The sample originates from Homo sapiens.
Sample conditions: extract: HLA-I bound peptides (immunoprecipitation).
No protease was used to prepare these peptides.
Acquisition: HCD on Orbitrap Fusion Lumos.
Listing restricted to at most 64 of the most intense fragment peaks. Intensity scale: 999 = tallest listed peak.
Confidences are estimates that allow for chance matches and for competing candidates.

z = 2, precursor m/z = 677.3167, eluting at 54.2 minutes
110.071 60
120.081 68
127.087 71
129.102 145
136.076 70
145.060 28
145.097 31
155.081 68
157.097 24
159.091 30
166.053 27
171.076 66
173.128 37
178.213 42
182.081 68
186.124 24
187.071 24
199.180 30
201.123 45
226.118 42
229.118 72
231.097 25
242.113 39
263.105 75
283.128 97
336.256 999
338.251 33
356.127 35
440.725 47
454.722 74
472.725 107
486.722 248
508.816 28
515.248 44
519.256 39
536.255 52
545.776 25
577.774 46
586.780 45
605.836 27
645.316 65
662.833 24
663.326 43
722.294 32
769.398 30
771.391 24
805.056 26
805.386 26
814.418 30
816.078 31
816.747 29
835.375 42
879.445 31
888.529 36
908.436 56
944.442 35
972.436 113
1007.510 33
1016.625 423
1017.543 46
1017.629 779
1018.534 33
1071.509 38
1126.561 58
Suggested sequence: (pyro)-QPM(ox)TQHLHVTY
Est. probability: 0.99
Lower-ranked matches: none found
Mods: cyclisation to pyroglutamate on the N-terminus and oxidation on M3; Mass error: +0.4 ppm; Intensity explained: 24%; Protein: Peroxynitrite isomerase THAP4 (THAP4, Q8WY91); Residues: 562-572; Species: Homo sapiens; Neutral mass: 1352.619 Da; Stretches of unproven order: Q1-M3, T4-Q5
Interpreted peaks:
mz,ion
110.07,immonium H
136.08,immonium Y
182.08,y(1)+
283.13,y(2)+
356.13,b(3)+
486.72,b(8)++
519.26,y(4)+
536.26,b(9)++
577.77,b(10)-H2O++
586.78,b(10)++
645.32,parent-CH4SO++
722.29,b(6)+
769.40,y(6)+
835.38,b(7)+
879.45,y(7)-H2O+
908.44,b(8)-CH4SO+
944.44,a(8)+
972.44,b(8)+
1007.51,b(9)-CH4SO+
1071.51,b(9)+